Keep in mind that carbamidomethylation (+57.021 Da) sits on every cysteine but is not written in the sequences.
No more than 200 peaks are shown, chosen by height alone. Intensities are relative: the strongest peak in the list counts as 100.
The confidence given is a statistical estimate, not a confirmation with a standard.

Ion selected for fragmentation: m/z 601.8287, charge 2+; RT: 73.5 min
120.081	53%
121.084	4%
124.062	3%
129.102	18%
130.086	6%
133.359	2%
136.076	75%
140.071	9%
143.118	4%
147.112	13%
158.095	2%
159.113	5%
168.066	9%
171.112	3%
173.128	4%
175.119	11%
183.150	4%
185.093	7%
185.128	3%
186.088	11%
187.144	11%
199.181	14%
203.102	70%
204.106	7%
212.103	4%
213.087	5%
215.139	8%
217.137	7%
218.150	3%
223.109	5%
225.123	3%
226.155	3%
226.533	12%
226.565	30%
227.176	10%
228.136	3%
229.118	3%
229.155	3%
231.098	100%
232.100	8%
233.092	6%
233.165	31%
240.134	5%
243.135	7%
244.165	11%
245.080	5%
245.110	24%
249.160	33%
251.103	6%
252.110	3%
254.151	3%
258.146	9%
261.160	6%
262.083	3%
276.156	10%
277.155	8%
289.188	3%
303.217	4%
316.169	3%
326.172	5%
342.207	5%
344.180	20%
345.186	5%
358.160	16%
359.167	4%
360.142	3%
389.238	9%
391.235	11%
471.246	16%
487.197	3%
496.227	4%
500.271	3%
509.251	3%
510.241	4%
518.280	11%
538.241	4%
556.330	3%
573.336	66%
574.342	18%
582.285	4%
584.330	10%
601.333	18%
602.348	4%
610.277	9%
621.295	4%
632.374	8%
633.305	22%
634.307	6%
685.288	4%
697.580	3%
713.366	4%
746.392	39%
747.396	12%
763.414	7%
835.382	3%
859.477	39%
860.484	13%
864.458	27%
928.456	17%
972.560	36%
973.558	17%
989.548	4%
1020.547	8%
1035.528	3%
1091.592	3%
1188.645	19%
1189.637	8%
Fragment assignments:
y1-H2O: 129.102
y1-NH3: 130.086
y1: 147.112
a2: 203.102
a2 isotope: 204.106
b2-H2O: 213.087
b2: 231.098
b2 isotope: 232.100
y2-H2O: 258.146
y2: 276.156
b3-H2O: 326.172
b3: 344.180
b3 isotope: 345.186
int IDE: 358.160
y3: 389.238
int LIDE: 471.246
y4-H2O: 500.271
y4: 518.280
y5: 633.305
y5 isotope: 634.307
y6: 746.392
y6 isotope: 747.396
y7: 859.477
y7 isotope: 860.484
y8: 972.560
y8 isotope: 973.558
Possible peptides:
1) TELLIDEIEK (prob. 99%)
Modified residues: none | Formula: C53H91N11O20 | Monoisotopic mass: 1201.6442 Da | Bond coverage: 8 of 9 | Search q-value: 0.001 | Neutral mass: 1201.643 Da | Order taken from the database: T1-E2

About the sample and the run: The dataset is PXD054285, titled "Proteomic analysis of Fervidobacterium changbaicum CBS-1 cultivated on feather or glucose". Sample species: Fervidobacterium changbaicum. Recorded for this sample: strain: CBS-1; genome: CP026721. Peptides were produced with trypsin as the protease. The instrument used was Orbitrap Exploris 480.